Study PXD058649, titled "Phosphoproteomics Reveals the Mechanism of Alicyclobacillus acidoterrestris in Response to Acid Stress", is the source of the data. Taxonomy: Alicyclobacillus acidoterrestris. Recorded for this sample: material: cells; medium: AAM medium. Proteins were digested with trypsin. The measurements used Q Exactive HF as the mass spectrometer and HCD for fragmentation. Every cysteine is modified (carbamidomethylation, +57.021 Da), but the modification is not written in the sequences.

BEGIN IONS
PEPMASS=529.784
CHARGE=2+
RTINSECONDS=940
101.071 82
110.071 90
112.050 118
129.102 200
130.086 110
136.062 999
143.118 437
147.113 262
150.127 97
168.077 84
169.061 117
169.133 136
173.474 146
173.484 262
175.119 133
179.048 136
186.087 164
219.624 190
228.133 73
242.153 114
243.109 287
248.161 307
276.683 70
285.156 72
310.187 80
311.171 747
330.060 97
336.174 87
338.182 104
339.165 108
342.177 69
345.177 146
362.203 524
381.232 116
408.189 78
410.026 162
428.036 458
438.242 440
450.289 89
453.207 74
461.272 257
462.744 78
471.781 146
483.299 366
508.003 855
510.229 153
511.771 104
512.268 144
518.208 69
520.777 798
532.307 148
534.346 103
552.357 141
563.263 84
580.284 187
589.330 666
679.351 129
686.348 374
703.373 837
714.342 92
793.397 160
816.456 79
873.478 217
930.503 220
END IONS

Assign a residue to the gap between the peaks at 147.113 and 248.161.
The gap amounts to 101.048; the matching residue is threonine (T) at residue mass 101.048.

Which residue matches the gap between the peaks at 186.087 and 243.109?
The separation is 57.022, consistent with glycine (G) at residue mass 57.021.

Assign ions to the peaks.
y7 (703.37) | prec-H2O 2+ (520.78) | y6 (589.33) | y3 (362.20) | y7-NH3 (686.35) | y2 (248.16) | b3 (243.11) | y1 (147.11) | y4 (461.27) | y10 (930.50) | y9 (873.48) | y1-H2O (129.10) | b7-H2O (580.28) | b2 (186.09) | b9-H2O (793.40) | b6-NH3 (510.23) | y5 (532.31) | y3-NH3 (345.18) | b8-H2O (679.35) | b2-NH3 (169.06) | y1-NH3 (130.09) | b4-NH3 (339.17) | b4-H2O (338.18) | b2-H2O (168.08) | a1 (101.07) | y8 (816.46) | b5-NH3 (453.21) | internal-IN (228.13) | internal-GIN (285.16) | internal-GGIN (342.18)

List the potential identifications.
{"QGGINGAVNTK": "secure, 99%"}

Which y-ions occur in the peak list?
y1, y2, y3, y4, y5, y6, y7, y8, y9 and y10.

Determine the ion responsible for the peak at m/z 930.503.
m/z 930.503 is assigned as y10, that is, the last 10 residues (GGINGAVNTK), charge 1+.

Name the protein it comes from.
succinate dehydrogenase (sdhA, T0BYA7), residues 46 to 56.

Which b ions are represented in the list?
b2 and b3.